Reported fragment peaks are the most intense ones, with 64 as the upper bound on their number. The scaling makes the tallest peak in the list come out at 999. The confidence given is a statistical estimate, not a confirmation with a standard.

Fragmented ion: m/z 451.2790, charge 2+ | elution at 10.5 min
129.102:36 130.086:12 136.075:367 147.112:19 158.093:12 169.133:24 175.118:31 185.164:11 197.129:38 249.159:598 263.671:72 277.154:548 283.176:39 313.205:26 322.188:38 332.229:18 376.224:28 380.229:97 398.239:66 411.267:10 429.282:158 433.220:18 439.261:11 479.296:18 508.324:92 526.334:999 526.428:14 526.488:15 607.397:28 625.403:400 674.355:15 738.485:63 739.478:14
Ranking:
- YLVPPGKK: 0.99
Mods: none; Molecular formula: C44H72N10O10; Calculated mass: 900.5433 Da; Error: +0.2 ppm; Intensity explained: 90%; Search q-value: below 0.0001; From protein: Nudix hydrolase domain-containing protein (Amuc_0467, B2UNT5); Position in protein: 183-190
Fragment assignments: {"y1-H2O": 129.102, "y1-NH3": 130.086, "imm(Y)": 136.075, "y1": 147.112, "internal VP-CO": 169.133, "internal VP": 197.129, "a2": 249.159, "y5++": 263.671, "b2": 277.154, "internal PGK": 283.176, "y6++": 313.205, "y3": 332.229, "b3": 376.224, "internal PPGK": 380.229, "y4": 429.282, "y5": 526.334, "y6": 625.403, "y7": 738.485}

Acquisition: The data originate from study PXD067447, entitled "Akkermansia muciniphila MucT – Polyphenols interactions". The sample under study is from Akkermansia muciniphila ATCC BAA-835. Recorded for this sample: strain: MucT (ATCC BAA-835); material: cells; medium: basal medium; treatment: vehicle control; time: 21 h. Digestion of the proteins employed trypsin. Fragmentation: HCD; instrument: Orbitrap Exploris 480.